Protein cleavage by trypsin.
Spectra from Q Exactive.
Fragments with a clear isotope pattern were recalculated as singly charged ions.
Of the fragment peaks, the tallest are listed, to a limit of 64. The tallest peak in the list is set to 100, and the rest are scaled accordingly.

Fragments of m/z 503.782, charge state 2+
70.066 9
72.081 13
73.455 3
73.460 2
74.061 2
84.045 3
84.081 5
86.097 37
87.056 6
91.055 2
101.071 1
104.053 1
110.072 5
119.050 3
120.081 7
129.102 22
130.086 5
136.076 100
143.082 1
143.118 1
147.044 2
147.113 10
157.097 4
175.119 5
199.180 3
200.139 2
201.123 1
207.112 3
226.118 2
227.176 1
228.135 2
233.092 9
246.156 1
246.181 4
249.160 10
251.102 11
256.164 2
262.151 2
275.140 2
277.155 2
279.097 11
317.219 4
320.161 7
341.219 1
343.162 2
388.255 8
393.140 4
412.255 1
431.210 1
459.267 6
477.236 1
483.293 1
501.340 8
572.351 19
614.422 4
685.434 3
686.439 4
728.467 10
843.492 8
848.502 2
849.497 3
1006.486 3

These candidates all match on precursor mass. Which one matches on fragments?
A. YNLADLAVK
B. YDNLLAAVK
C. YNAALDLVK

B fits best.

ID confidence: firm
Marked peaks: 147.113 (y1); 246.181 (y2); 317.219 (y3); 388.255 (y4); 501.340 (y5); 614.422 (y6); 728.467 (y7); 843.492 (y8); 279.097 (b2); 393.140 (b3); 129.102 (y1-18); 130.086 (y1-17); 251.102 (a2); 143.082 (internal AA); 199.180 (internal LL-28); 200.139 (internal NL-28); 227.176 (internal LL); 228.135 (internal NL); 256.164 (internal LAA); 341.219 (internal NLL); 343.162 (internal DNL); 412.255 (internal NLLA); 72.081 (V immonium); 84.081 (K-17 immonium); 86.097 (L/I immonium); 87.056 (N immonium); 136.076 (Y immonium)